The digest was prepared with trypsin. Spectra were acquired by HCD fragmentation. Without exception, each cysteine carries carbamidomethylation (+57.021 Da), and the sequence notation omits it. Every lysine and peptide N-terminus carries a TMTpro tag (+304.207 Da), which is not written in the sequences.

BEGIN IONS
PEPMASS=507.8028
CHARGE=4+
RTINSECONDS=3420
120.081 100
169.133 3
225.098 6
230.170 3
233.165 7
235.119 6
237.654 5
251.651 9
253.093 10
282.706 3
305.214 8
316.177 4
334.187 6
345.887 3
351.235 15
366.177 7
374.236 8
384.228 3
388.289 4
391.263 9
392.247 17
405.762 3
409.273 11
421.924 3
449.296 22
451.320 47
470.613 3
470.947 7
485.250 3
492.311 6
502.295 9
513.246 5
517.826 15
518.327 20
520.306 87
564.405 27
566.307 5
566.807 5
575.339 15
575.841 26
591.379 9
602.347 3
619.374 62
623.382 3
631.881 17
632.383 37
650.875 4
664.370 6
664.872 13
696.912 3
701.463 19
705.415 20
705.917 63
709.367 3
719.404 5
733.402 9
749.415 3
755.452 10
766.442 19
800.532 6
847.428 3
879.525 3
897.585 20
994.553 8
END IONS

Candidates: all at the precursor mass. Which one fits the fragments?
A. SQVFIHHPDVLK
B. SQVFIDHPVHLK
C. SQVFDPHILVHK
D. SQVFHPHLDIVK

Answer: B

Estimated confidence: 99%
Peak labels: 120.081 [imm. F] | 225.098 [internal DH-CO] | 235.119 [internal HP] | 253.093 [internal DH] | 282.706 [y2^2] | 305.214 [whole tag] | 334.187 [internal HPV] | 351.235 [y3^2] | 366.177 [internal IDH] | 392.247 [b1] | 449.296 [y5^2] | 451.320 [y1] | 470.613 [y9^3] | 492.311 [a2] | 502.295 [b2-H2O] | 513.246 [internal FIDH] | 517.826 [y6^2] | 520.306 [b2] | 564.405 [y2] | 566.307 [b7^2] | 566.807 [b7^2 13C] | 575.339 [y7^2] | 591.379 [a3] | 602.347 [b3-NH3] | 619.374 [b3] | 631.881 [y8^2] | 664.370 [b9^2] | 701.463 [y3] | 705.415 [y9^2] | 749.415 [b4-NH3] | 766.442 [b4] | 800.532 [y4] | 879.525 [b5] | 897.585 [y5] | 994.553 [b6]